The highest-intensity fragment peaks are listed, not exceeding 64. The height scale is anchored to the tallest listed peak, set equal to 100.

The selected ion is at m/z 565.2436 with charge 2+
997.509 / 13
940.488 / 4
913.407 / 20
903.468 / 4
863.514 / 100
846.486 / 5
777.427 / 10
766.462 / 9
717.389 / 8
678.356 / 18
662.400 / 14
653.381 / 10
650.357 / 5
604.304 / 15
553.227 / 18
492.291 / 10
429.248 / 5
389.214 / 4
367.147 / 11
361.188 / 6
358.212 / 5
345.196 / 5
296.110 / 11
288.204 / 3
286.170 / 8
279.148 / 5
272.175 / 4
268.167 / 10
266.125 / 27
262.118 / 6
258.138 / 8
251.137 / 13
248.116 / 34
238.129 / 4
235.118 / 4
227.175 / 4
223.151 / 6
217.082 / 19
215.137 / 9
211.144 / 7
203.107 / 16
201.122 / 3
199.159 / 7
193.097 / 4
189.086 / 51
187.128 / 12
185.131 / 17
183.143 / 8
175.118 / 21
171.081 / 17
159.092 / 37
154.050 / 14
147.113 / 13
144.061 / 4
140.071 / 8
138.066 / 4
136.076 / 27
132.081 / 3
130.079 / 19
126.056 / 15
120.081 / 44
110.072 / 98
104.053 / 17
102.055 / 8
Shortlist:
* SEGGFVWAC[Methylthio]K (98%)
Modified residues: methylthio (MMTS) blocking on C9 | Chemical formula: C50H72N12O14S2 | Precursor mass error: -0.5 ppm | Share of listed intensity explained: 26% | Cleavages seen: 5 of 9 | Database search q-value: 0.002 | Species: Gallus gallus
Explained peaks: {"147.11": "y1 +K", "296.11": "y2 +C[Methylthio]", "367.15": "y3 +A", "553.23": "y4 +W", "913.41": "y8", "217.08": "b2 +SE", "189.09": "a2", "262.12": "int GGF", "361.19": "int GGFV", "102.06": "E immonium", "120.08": "F immonium", "159.09": "W immonium"}

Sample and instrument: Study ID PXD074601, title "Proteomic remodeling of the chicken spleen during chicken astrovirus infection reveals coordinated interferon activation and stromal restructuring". The sample is from Gallus gallus. Conditions of this sample: strain: specific-pathogen-free White Leghorn; material: spleen; time: 4 days post-infection. Proteolytic enzyme: trypsin. Run on Q Exactive.